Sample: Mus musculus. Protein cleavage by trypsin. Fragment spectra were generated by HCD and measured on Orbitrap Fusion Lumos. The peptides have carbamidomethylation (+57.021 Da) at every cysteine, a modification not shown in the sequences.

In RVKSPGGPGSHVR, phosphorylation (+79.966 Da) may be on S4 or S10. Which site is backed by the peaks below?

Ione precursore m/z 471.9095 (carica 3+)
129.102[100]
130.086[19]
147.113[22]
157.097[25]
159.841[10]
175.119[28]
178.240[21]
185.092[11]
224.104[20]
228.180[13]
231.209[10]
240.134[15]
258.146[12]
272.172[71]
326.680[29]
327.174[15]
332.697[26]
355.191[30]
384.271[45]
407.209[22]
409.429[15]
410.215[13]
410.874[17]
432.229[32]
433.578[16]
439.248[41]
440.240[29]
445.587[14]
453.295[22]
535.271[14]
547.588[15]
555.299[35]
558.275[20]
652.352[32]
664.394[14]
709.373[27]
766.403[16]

Ion evidence (y9^2+ at 432.229, y5 at 555.299 and y6 at 652.352) fits S4, not S10. The modification resides on S4; written in full, RVKS[+79.9663]PGGPGSHVR.

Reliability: 99%
Interpreted peaks: 384.271 -> b3 | 439.248 -> precursor-H3PO4^3+ | 555.299 -> y5 | 652.352 -> y6 | 432.229 -> y9^2+ | 355.191 -> y7^2+ | 326.680 -> y6^2+ | 175.119 -> y1 | 709.373 -> y7 | 332.697 -> b7-H3PO4^2+ | 453.295 -> b4-H3PO4 | 766.403 -> y8 | 664.394 -> b7-H3PO4 | 228.180 -> a2